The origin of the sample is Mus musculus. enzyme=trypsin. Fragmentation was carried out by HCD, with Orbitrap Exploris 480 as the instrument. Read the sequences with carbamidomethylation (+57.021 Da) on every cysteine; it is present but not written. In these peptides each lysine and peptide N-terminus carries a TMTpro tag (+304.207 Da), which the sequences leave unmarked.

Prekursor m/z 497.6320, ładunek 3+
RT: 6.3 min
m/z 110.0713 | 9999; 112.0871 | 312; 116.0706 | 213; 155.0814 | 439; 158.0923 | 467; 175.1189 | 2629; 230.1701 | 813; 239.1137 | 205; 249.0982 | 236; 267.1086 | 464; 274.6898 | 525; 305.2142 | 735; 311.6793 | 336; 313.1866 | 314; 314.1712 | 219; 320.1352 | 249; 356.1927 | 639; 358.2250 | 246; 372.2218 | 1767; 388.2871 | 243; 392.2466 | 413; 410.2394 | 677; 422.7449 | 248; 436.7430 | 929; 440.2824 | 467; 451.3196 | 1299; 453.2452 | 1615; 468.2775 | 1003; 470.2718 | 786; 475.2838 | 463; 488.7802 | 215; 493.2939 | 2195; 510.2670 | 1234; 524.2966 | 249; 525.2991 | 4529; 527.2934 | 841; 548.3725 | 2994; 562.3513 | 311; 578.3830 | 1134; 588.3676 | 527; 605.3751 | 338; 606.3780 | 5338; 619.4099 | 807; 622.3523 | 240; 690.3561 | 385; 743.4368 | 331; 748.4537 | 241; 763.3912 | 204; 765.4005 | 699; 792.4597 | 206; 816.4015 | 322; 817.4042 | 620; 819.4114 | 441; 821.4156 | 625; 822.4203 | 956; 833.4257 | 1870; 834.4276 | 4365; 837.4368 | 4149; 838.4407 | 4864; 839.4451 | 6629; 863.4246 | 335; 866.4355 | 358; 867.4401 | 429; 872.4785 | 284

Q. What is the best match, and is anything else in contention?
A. STLHEAPK (99%)

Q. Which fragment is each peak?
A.
110.07 immonium H
274.69 y2 2+
305.21 cleaved tag
372.22 b4 2+
392.25 b1
436.74 b5 2+
451.32 y1
475.28 b2-H2O
493.29 b2
548.37 y2
578.38 a3
588.37 b3-H2O
606.38 b3
619.41 y3
743.44 b4
748.45 y4
872.48 b5

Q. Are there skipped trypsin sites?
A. Zero.

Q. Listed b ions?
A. b1, b2, b3, b4 and b5.

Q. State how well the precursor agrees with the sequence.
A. The error is -0.5 ppm, given a calculated m/z of 497.6323.

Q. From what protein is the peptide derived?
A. Nuclear receptor corepressor 1 (Ncor1, Q60974), residues 1470 to 1477.